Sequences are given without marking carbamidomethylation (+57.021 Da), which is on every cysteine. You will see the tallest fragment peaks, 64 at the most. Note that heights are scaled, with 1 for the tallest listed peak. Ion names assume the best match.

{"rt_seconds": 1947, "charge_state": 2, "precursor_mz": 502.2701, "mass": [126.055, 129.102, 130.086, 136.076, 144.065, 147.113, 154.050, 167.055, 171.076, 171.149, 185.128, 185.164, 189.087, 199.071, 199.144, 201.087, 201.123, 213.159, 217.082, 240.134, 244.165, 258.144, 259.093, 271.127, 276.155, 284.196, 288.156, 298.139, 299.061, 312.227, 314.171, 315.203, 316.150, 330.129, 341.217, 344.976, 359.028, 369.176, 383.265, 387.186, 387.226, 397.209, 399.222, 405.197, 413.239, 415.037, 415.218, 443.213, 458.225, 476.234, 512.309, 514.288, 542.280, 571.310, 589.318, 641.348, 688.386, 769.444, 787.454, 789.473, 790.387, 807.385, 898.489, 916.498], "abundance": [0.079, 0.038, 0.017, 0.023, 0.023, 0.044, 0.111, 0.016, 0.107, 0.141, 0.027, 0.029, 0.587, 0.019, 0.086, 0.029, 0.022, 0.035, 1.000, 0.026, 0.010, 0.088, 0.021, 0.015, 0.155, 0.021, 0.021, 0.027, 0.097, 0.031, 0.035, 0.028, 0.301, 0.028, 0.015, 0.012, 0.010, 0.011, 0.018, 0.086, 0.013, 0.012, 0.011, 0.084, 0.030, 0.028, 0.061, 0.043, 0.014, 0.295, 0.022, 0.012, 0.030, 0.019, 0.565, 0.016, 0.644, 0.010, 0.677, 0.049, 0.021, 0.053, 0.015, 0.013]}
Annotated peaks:
217.082 → b(2)
787.454 → y(7)
688.386 → y(6)
189.087 → a(2)
589.318 → y(5)
316.150 → b(3)
476.234 → y(4)
276.155 → y(2)
171.149 → internal VV-CO
258.144 → y(2)-H2O
199.144 → internal VV
387.186 → y(3)-H2O
405.197 → y(3)
415.218 → b(4)
147.113 → y(1)
443.213 → internal LAEE
129.102 → y(1)-H2O
213.159 → internal VL
314.171 → internal LAE
312.227 → internal VVL
413.239 → internal VLAE
201.087 → internal AE
185.164 → internal VL-CO
330.129 → internal AEE
298.139 → b(3)-H2O
185.128 → internal LA
284.196 → internal VLA
259.093 → internal EE
288.156 → a(3)
199.071 → b(2)-H2O
571.310 → y(5)-H2O
383.265 → internal VVLA
130.086 → y(1)-NH3
898.489 → y(8)-H2O
458.225 → y(4)-H2O
387.226 → a(4)
916.498 → y(8)
397.209 → b(4)-H2O
769.444 → y(7)-H2O
Top candidate: SEVVLAEEK (confident)
Error: +2.3 ppm; Intensity explained: 86%; Bonds covered: 8 of 8; Species: Homo sapiens; Order not shown by the fragments: none

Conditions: This sample is of Homo sapiens origin. Fragmented by HCD.